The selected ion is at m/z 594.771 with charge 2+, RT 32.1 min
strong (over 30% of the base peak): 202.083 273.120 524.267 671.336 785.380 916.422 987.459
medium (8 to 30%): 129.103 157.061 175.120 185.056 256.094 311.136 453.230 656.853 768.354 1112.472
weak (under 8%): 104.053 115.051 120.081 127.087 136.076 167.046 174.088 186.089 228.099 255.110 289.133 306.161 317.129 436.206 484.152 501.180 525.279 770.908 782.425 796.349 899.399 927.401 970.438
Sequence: SNAMNFAFMR (confident)
Chemical formula: C51H77N15O14S2; Explained intensity: 82%; Backbone bonds with an ion: 8 of 9; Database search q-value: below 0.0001; Protein's organism: Nitratidesulfovibrio vulgaris
Peak labels: 104.053 -> immonium M | 120.081 -> immonium F | 174.088 -> a(2) | 175.120 -> y(1) | 185.056 -> b(2)-NH3 | 186.089 -> internal-NA | 202.083 -> b(2) | 255.110 -> b(3)-H2O | 256.094 -> b(3)-NH3 | 273.120 -> b(3) | 289.133 -> y(2)-NH3 | 306.161 -> y(2) | 317.129 -> internal-NAM | 436.206 -> y(3)-NH3 | 453.230 -> y(3) | 501.180 -> b(5)-NH3 | 524.267 -> y(4) | 671.336 -> y(5) | 768.354 -> y(6)-NH3 | 785.380 -> y(6) | 899.399 -> y(7)-NH3 | 916.422 -> y(7) | 970.438 -> y(8)-NH3 | 987.459 -> y(8)

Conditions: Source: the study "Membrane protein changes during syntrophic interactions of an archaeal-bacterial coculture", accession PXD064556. Species listed for the study: Nitratidesulfovibrio vulgaris str. Hildenborough and Methanococcus maripaludis S2. Sample details: material: whole cells; medium: CCMA medium, anaerobic, 37 °C; time: stationary phase. Digest: trypsin. MS2 spectra: HCD, acquired on Orbitrap Exploris 480.